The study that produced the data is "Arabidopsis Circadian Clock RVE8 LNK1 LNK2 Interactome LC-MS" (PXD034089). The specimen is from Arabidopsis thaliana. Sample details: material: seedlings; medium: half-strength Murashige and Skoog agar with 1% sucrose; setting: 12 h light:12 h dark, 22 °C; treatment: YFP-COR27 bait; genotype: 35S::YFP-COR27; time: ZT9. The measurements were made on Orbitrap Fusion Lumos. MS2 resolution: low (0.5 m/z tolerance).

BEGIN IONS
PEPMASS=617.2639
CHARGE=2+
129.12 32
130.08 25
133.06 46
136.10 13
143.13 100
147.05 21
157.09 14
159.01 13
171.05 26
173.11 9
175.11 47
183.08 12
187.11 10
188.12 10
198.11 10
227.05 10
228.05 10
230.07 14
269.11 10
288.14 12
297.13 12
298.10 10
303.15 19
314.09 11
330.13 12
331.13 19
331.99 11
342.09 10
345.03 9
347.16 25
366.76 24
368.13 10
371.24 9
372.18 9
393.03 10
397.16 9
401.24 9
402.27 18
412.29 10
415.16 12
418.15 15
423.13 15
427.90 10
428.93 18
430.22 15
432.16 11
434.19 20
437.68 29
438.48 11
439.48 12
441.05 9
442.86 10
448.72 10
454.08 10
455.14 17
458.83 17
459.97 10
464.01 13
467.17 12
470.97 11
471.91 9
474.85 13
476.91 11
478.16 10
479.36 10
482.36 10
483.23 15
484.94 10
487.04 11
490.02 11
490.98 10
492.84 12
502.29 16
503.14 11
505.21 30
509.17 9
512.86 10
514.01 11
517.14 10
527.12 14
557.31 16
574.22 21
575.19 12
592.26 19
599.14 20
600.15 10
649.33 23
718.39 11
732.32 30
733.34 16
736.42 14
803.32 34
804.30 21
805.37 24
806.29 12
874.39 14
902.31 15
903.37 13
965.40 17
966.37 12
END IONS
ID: GIC(cam)S(ph)SGSASSLK (prob. 70%); else GIC(cam)SS(ph)GSASSLK (prob. 30%)
Organism: Arabidopsis thaliana
Peaks accounted for, taking the likeliest candidate: 129.12 = y(1)-H2O; 143.13 = a(2); 147.05 = y(1); 171.05 = b(2); 303.15 = a(3); 330.13 = y(3)-NH3; 331.13 = b(3); 347.16 = y(3); 434.19 = y(4); 487.04 = b(5)-H3PO4; 505.21 = y(5); 574.22 = y(6)-H2O; 592.26 = y(6); 649.33 = y(7); 736.42 = y(8); 805.37 = y(9)-H3PO4; 806.29 = y(9)-H3PO4 isotope; 903.37 = y(9); 965.40 = y(10)-H3PO4; 966.37 = y(10)-H3PO4 isotope